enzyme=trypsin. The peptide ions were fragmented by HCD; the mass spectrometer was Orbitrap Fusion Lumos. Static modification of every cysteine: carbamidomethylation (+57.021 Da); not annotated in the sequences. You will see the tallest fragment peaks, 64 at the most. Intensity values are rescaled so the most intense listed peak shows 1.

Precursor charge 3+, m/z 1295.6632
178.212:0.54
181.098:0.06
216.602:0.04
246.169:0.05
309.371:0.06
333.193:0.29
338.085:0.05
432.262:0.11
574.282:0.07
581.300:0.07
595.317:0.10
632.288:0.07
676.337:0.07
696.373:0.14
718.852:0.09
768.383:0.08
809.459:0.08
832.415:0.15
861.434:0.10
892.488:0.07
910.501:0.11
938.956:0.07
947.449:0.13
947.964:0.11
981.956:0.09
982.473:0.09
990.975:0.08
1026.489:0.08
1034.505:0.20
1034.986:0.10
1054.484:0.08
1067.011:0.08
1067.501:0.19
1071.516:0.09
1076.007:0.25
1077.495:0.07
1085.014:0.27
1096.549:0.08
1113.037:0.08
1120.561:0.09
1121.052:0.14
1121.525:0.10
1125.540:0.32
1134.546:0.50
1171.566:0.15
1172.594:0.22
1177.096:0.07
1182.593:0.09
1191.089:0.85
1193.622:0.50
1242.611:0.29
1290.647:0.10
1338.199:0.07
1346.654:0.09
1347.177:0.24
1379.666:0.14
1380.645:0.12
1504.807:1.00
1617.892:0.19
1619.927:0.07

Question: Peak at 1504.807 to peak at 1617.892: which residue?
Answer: With a residue mass of 113.084, leucine or isoleucine (L/I) matches the gap of 113.085.

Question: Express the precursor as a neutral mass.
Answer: 3883.968 Da [(m/z − 1.00728) × 3].

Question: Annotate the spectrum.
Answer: 333.193 is y2 | 432.262 is y3 | 595.317 is y4 | 696.373 is y5 | 809.459 is y6 | 910.501 is y7 | 1193.622 is y10 | 1504.807 is y13 | 1617.892 is y14 | 574.282 is b5 | 1034.505 is b9 | 1171.566 is b10 | 1242.611 is b11 | 1379.666 is b12 | 718.852 is b13^2 | 768.383 is b14^2 | 832.415 is b15^2 | 947.449 is b17^2 | 990.975 is b18^2 | 1085.014 is b20^2 | 1134.546 is b21^2 | 1191.089 is b22^2 | 892.488 is y7-H2O | 938.956 is b17-NH3^2 | 981.956 is b18-H2O^2 | 982.473 is b18-NH3^2 | 1076.007 is b20-H2O^2 | 1125.540 is b21-H2O^2 | 1182.593 is b22-NH3^2

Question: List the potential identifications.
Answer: NMATRPYSIHAHGVQTESSTVIPTLPGETLTYVWK
Conf.: high

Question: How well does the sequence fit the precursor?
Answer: The mass error is +2.8 ppm, as the calculated m/z is 1295.6595.

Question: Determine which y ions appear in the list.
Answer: y2, y3, y4, y5, y6, y7, y10, y13 and y14.